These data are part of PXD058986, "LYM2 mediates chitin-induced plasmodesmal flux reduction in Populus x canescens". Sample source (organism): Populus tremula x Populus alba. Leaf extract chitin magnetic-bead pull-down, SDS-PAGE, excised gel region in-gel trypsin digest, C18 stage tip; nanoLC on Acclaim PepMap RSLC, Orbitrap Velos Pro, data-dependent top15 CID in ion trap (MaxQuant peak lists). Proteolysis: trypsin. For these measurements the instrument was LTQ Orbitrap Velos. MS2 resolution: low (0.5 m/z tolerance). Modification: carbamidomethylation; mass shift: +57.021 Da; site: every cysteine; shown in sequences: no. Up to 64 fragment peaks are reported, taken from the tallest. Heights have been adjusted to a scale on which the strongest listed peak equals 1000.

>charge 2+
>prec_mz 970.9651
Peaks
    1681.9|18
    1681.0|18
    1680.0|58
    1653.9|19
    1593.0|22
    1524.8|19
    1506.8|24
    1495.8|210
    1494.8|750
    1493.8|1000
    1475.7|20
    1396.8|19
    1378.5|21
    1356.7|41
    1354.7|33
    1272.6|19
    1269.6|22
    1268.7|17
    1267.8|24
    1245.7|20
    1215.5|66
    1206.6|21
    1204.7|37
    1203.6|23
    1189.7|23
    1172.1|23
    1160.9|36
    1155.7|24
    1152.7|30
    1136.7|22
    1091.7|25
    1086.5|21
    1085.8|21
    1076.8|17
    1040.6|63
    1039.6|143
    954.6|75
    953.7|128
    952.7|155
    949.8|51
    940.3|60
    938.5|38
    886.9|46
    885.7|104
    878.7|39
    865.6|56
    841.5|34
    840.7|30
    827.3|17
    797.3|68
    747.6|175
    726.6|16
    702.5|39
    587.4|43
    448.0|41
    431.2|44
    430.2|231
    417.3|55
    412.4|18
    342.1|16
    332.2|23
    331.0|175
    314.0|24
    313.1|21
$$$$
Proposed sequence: NFSVPEDLSSYDGLELR [0.99]
Mods: none
Chemical formula: C85H129N21O31
Monoisotopic mass: 1939.9163 Da
Mass error: -0.4 ppm
Bonds covered: 12 of 16
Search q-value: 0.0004
Measured neutral mass: 1939.916 Da
Fragment matches:
417.3 y3
587.4 y5
702.5 y6
865.6 y7
952.7 y8
1039.6 y9
1152.7 y10
1267.8 y11
1493.8 y13
747.6 y13(2+)
1593.0 y14
1680.0 y15
840.7 y15(2+)
1354.7 b12
1524.8 b14
1653.9 b15
1475.7 y13-18
331.0 b3-18
430.2 b4-18
885.7 b8-17
1506.8 b14-18
886.9 b8-17 isotope
1040.6 y9 isotope
1268.7 y11 isotope
1494.8 y13 isotope
1681.0 y15 isotope